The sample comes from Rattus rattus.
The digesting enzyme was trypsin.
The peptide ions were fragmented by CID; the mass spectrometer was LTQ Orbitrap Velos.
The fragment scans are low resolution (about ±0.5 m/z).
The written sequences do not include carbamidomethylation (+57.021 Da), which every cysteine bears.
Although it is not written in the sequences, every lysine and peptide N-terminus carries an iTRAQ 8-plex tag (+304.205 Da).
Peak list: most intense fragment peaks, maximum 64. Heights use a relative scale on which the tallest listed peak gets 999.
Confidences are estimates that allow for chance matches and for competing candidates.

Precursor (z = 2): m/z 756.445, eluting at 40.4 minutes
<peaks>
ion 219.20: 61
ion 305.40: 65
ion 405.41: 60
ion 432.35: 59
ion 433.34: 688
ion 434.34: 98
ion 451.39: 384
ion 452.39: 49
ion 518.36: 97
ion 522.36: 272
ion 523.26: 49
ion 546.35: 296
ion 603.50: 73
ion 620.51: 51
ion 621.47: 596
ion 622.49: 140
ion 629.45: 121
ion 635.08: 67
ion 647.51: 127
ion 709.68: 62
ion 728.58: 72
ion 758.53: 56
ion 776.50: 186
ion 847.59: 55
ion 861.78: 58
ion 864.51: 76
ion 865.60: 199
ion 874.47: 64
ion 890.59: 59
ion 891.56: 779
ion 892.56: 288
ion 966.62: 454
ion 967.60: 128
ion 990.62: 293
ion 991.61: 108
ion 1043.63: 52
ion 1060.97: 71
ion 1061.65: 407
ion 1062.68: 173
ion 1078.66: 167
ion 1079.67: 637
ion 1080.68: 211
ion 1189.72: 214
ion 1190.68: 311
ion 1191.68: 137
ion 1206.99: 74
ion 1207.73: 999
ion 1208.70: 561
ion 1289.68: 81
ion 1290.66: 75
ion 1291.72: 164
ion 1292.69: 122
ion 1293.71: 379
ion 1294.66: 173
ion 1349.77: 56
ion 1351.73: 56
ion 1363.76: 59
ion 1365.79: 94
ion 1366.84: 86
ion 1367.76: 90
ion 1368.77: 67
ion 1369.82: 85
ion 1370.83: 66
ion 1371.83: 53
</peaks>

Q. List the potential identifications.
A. QLTEDVAK
Confidence: confident, 99%
Runners-up: none

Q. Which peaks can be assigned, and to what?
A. [(891.56, "b5"), (433.34, "b1"), (1079.67, "y7"), (621.47, "y3"), (966.62, "y6"), (1061.65, "b7"), (451.39, "y1"), (546.35, "b2"), (990.62, "b6"), (892.56, "b5 isotope"), (522.36, "y2"), (1080.68, "y7 isotope"), (865.60, "y5"), (776.50, "b4"), (622.49, "y3 isotope"), (967.60, "y6 isotope"), (647.51, "b3"), (629.45, "b3-H2O"), (991.61, "b6 isotope"), (518.36, "a2"), (603.50, "y3-H2O"), (874.47, "b5-NH3"), (405.41, "a1"), (758.53, "b4-H2O"), (847.59, "y5-H2O"), (1043.63, "b7-H2O"), (452.39, "y1 isotope"), (523.26, "y2 isotope")]

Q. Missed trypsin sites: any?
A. None.